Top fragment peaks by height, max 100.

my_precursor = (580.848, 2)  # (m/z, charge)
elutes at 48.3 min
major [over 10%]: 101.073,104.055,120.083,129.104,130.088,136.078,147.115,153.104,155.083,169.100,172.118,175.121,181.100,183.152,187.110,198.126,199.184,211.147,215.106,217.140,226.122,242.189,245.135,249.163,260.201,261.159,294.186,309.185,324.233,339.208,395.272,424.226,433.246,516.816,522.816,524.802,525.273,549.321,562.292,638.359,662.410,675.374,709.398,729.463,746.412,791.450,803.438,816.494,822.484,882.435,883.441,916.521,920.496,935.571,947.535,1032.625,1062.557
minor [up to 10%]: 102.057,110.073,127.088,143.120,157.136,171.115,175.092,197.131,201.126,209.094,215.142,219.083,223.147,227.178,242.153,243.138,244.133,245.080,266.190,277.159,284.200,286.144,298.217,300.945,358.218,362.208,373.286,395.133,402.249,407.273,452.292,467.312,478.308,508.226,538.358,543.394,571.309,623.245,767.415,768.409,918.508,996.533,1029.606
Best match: [Carbamidomethyl]-APILALTYNK [highly likely]
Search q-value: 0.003
From protein: Pyruvate kinase (pyk, A0A1D2LXA8)
Measured neutral mass: 1159.681 Da
Order not shown by the fragments: none
Fragment matches:
a1 101.073
y1-H2O 129.104
y1-NH3 130.088
Imm-Y 136.078
y1 147.115
a2 198.126
b2 226.122
y2-NH3 244.133
y2 261.159
int ILA 298.217
int PIL 324.233
b3 339.208
int PILA 395.272
y3 424.226
b4 452.292
y9++ 516.816
y4 525.273
y5 638.359
y6 709.398
y7 822.484
y8 935.571
y9 1032.625

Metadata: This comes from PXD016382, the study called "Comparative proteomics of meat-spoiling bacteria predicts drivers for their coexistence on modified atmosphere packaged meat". Experimental condition: material: bacterial cells; medium: meat simulation medium; time: exponential growth phase. The enzyme used for digestion was trypsin. MS/MS on Q Exactive HF-X, fragmentation by HCD.